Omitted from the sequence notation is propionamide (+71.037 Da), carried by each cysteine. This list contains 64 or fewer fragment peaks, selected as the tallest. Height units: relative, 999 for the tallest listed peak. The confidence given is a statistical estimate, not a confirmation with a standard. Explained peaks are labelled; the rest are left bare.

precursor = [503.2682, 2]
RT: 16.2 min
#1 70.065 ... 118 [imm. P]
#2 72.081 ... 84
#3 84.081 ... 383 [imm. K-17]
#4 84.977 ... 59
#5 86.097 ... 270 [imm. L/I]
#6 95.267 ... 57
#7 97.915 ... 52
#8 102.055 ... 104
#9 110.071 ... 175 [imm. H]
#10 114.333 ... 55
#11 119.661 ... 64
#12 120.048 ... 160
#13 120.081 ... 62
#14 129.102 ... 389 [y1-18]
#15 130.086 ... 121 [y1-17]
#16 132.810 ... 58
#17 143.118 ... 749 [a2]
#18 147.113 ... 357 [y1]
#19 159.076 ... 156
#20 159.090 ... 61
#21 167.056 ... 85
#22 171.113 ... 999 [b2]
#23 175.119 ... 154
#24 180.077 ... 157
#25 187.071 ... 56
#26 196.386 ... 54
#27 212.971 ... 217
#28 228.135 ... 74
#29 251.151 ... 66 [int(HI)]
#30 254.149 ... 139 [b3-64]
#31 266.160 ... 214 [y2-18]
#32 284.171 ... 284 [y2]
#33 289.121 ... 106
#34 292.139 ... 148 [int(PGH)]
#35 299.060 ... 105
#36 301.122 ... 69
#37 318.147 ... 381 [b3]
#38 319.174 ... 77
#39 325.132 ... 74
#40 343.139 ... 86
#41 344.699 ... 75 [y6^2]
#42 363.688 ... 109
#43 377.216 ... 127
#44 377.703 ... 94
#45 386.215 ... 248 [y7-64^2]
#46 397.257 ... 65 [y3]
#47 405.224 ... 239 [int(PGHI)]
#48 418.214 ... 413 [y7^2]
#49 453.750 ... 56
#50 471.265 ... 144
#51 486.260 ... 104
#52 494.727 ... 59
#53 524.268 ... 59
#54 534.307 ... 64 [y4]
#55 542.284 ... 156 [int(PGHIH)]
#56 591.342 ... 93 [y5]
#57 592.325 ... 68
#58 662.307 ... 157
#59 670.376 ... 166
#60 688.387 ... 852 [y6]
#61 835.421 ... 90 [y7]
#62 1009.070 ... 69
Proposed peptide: GIM[Oxidation]PGHIHK
Estimated confidence: secure
Modified residues: oxidation on M3; Formula: C44H72N14O11S; Theoretical neutral mass: 1004.5226 Da; Share of listed intensity explained: 67%; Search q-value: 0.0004; Protein match: Succinate--CoA ligase [ADP/GDP-forming] subunit alpha, mitochondrial (SUCLG1, Q58DR8); Measured neutral mass: 1004.522 Da

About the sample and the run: The sample was obtained from Bos taurus. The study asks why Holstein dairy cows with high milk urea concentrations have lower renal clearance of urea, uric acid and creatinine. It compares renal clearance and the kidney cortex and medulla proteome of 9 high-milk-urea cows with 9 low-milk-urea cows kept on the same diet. Protein cleavage by trypsin. Acquisition was done on Q Exactive HF.